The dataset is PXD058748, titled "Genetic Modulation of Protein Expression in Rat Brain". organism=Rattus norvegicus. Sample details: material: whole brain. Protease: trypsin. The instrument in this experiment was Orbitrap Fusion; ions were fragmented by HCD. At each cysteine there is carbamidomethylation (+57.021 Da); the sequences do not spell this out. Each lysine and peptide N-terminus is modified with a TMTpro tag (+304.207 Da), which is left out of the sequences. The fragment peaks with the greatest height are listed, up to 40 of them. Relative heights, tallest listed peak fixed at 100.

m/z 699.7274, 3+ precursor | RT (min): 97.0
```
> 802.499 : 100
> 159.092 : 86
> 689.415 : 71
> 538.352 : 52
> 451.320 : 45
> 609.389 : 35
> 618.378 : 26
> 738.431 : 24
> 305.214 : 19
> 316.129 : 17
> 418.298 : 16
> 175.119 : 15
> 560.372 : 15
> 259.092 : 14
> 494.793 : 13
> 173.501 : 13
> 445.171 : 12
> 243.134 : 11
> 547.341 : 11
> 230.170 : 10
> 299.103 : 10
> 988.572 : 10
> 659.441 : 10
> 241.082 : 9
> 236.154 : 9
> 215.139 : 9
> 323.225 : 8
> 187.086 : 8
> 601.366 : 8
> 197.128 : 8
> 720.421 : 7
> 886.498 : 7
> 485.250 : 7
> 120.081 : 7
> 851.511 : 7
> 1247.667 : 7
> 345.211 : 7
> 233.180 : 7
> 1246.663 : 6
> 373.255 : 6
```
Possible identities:
- IEAALWEEIEASK (prob. 0.99)
Modifications: only the fixed ones
Elemental formula: C83[13C]14H155N17[15N]4O29
Calculated mass: 2096.1651 Da
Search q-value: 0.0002
From protein: Large ribosomal subunit protein bL19m (Mrpl19, A6IAH2)
Position in protein: 278-290
Identified fragments: 451.320: y1 +K | 538.352: y2 +S | 609.389: y3 +A | 738.431: y4 +E | 851.511: y5 +I | 418.298: b1 +I | 547.341: b2 +E | 618.378: b3 +A | 689.415: b4 +A | 802.499: b5 +L | 988.572: b6 +W | 1246.663: b8 +EE | 720.421: y4-H2O | 215.139: int EI-CO | 241.082: int EE-H2O | 243.134: int EI | 259.092: int EE | 316.129: int WE | 445.171: int WEE | 159.092: W immonium | 305.214: tag ion | 1247.667: b8 isotope